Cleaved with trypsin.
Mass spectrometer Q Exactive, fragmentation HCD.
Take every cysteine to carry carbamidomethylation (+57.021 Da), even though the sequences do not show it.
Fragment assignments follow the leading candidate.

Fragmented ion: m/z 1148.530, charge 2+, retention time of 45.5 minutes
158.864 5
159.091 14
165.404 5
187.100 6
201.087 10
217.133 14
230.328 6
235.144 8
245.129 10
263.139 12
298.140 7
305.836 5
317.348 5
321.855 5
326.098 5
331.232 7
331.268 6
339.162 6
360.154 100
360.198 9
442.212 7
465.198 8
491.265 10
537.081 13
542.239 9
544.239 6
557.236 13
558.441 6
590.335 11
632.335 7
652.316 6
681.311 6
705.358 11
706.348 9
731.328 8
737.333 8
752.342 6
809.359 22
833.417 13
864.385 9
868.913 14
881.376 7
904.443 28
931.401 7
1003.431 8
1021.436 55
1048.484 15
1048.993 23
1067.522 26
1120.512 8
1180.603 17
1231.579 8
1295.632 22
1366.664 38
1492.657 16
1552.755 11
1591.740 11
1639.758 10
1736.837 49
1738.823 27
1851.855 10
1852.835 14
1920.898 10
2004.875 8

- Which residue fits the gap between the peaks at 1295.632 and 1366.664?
  The gap comes to 71.032. The residue that fits is alanine (A), residue mass 71.037.

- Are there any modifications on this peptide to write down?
  Modifications to report: none.

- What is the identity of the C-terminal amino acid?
  K = lysine.

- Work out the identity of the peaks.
  y3 +AIK 331.232, y4 +C 491.265, y5 +V 590.335, y6 +D 705.358, y7 +Q 833.417, y8 +A 904.443, y9 +Y 1067.522, y10 +L 1180.603, y11 +D 1295.632, y12 +A 1366.664, y13 +W 1552.755, y14 +S 1639.758, y15 +P 1736.837, y15++ 868.913, y16 +D 1851.855, y18++ +PF 1048.484, b2 +AE 201.087, b3 +P 298.140, int(PFD) 360.154, int(PFDPS) 544.239, int(PSWAD) 557.236, imm. W 159.091, y18++ M+1 1048.993

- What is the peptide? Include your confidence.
  AEPFDPSWADLYAQDVCAIK (prob. 0.99)